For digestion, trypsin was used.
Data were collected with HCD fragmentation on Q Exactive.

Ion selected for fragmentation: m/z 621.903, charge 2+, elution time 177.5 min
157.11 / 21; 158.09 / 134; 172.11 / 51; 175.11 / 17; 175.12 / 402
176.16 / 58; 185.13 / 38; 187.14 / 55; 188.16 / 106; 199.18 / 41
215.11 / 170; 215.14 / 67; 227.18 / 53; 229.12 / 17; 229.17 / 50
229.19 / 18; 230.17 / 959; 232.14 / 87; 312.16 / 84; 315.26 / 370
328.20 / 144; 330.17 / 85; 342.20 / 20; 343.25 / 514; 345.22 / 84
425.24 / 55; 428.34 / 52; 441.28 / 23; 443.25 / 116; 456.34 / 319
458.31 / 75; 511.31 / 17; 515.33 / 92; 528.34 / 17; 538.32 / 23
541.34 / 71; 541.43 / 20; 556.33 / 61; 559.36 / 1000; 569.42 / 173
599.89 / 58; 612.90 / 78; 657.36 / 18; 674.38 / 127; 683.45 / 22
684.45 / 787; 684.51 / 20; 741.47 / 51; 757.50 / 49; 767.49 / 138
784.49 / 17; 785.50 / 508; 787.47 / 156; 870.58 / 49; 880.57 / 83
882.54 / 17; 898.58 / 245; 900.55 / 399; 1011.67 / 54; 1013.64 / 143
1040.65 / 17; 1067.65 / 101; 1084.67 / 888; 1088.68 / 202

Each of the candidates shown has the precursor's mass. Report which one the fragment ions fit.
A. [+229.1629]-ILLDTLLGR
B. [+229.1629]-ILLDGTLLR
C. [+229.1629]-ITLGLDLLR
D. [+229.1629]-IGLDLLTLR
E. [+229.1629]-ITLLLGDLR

It is A, [+229.1629]-ILLDTLLGR. Per candidate, the matched b and y ions number 15 for A, 10 for B, 3 for C, 4 for D and 3 for E.

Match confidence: 99%
Marked peaks: 559.36: y5; 230.17: cleaved tag; 684.45: b4; 343.25: b1; 785.50: b5; 175.12: y1; 900.55: y8; 315.26: a1; 456.34: b2; 898.58: b6; 569.42: b3; 215.11: y2-NH3; 787.47: y7; 328.20: y3-NH3; 767.49: b5-H2O; 158.09: y1-NH3; 674.38: y6; 443.25: internal LLDT; 232.14: y2; 330.17: internal LDT; 312.16: internal LDT-H2O; 345.22: y3; 880.57: b6-H2O; 612.90: precursor-H2O++; 458.31: y4; 541.34: y5-H2O; 215.14: internal TL; 187.14: internal TL-CO; 1011.67: b7; 227.18: internal LL; 428.34: a2; 757.50: a5; 870.58: a6; 199.18: internal LL-CO; 441.28: y4-NH3; 157.11: y1-H2O; 342.20: internal LLD; 541.43: a3; 657.36: y6-NH3; 882.54: y8-H2O; 229.12: internal LD